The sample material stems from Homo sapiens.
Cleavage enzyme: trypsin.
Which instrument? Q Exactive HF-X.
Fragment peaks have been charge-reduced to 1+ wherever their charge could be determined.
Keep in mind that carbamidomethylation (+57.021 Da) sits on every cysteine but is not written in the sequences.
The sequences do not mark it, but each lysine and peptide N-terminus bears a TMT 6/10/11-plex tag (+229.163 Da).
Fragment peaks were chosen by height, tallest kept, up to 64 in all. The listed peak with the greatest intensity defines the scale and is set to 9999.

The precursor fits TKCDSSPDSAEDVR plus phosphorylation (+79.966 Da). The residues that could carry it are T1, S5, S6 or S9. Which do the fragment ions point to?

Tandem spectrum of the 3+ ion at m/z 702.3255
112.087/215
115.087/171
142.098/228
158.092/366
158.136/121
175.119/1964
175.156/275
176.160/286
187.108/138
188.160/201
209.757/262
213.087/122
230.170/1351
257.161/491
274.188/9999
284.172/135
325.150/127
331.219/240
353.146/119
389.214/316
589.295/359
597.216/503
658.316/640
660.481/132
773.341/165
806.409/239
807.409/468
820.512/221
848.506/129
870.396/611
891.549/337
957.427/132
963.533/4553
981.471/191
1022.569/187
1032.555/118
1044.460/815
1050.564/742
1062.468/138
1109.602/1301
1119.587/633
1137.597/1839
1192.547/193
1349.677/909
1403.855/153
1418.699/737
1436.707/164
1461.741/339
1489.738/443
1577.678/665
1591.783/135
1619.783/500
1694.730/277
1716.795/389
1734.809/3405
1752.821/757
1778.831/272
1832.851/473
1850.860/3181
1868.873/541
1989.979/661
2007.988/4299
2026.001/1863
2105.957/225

Localization to S9 is in line with b6 at 1137.597 and b8 at 1349.677; localization to S6 is not. The ions b5 at 1050.564, b6 at 1137.597 and b8 at 1349.677 fit S9 and not S5. The ions b4 at 963.533, b6 at 1137.597 and b8 at 1349.677 fit S9 and not T1. The site is S9, and the peptide is written TKCDSSPDS(+79.97)AEDVR.

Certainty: very strong
Assignments:
112.087,imm(R-NH3)
158.092,y1-NH3
175.119,y1
213.087,internal PD
230.170,intact tag
257.161,y2-NH3
274.188,y2
331.219,b1
389.214,y3
589.295,y5
658.316,y6-H3PO4
660.481,a2
773.341,y7-H3PO4
820.512,a3
848.506,b3
870.396,y8-H3PO4
957.427,y9-H3PO4
963.533,b4
1022.569,a5
1032.555,b5-H2O
1044.460,y10-H3PO4
1050.564,b5
1109.602,a6
1119.587,b6-H2O
1137.597,b6
1349.677,b8
1418.699,b9-H3PO4
1489.738,b10-H3PO4